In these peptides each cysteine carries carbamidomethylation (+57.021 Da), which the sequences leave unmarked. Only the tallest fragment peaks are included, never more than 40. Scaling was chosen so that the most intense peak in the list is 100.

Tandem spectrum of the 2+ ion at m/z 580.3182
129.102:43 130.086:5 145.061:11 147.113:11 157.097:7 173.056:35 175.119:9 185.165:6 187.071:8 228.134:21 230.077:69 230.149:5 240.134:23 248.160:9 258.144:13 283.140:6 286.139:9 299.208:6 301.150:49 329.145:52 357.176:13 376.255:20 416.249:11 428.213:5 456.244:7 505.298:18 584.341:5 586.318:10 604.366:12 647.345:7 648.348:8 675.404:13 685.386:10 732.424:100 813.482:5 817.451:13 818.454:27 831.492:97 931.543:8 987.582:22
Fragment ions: y1+ +K (147.113), y2+ +T (248.160), y3+ +K (376.255), y4+ +E (505.298), y5+ +V (604.366), y6+ +A (675.404), y7+ +G (732.424), y8+ +V (831.492), y8++ (416.249), y10+ +GV (987.582), b1+ +(+43.01)-E (173.056), b2+ +G (230.077), b3+ +V (329.145), b4+ +V (428.213), y1-H2O+ (129.102), y1-NH3+ (130.086), y2-H2O+ (230.149), y8-H2O+ (813.482), a1+ (145.061), a3+ (301.150), int GV (157.097), int VGA (228.134), int EK-H2O (240.134), int EK (258.144), int GAVE (357.176)
Leading candidate: (+43.01)-EGVVGAVEKTK - 0.99
Formula: C49H86N14O18; Precursor error: -2.2 ppm; Matched intensity: 83%; Bonds covered: 10 of 10; Protein: Gamma-synuclein (SNCG, O76070); Residues: 13-23; Species: Homo sapiens; Measured neutral mass: 1158.622 Da; Residues whose order the peaks leave open: none

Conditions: Organism of origin: Homo sapiens. Sample details: clinical group: histologically normal; time: fetal; material: testis; extract: basic reversed-phase peptide fractionation; method: basic reversed-phase fractionation, LTQ Orbitrap Elite; fraction: 08. The proteins underwent trypsin digestion. MS2 fragmentation method: HCD.